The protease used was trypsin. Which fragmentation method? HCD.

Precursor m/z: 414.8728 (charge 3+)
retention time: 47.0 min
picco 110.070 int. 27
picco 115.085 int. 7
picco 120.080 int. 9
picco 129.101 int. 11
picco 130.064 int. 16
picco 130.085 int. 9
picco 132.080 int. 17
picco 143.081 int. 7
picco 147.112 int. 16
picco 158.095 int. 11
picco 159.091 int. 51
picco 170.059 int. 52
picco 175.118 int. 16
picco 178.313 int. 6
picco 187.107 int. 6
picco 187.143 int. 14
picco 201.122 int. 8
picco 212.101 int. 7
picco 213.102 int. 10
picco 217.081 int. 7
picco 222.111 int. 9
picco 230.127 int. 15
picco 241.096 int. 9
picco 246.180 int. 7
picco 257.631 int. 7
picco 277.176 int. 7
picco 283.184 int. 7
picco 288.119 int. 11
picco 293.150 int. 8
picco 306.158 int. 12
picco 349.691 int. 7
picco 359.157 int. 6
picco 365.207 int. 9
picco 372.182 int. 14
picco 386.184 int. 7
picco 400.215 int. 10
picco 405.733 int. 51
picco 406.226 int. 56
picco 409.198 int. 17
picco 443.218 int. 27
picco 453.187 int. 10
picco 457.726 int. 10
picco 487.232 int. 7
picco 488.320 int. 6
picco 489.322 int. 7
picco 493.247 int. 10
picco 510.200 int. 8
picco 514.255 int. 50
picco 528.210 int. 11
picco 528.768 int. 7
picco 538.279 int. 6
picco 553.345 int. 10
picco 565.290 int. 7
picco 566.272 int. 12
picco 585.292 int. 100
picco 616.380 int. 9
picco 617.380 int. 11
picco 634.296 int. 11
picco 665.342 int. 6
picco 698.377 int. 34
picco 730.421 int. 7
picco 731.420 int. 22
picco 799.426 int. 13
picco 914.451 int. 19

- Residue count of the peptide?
  Residues: 11.

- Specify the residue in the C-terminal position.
  Arginine, i.e. R.

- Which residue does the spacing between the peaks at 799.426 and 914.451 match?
  The gap equals 115.025 and corresponds to aspartate (D), which has a residue mass of 115.027.

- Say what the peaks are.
  175.118 [y1 +R], 306.158 [y2 +M], 443.218 [y3 +H], 222.111 [y3++], 514.255 [y4 +A], 257.631 [y4++], 585.292 [y5 +A], 293.150 [y5++], 698.377 [y6 +L], 349.691 [y6++], 799.426 [y7 +T], 400.215 [y7++], 914.451 [y8 +D], 457.726 [y8++], 493.247 [y9++ +A], 528.768 [y10++ +A], 158.095 [y1-NH3], 230.127 [a2], 409.198 [precursor-NH3+++], 115.085 [int. AA-CO], 143.081 [int. AA], 217.081 [int. DT], 288.119 [int. ADT], 359.157 [int. AADT], 110.070 [immonium H], 159.091 [immonium W]

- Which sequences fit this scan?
  WAADTLAAHMR (secure, 99%)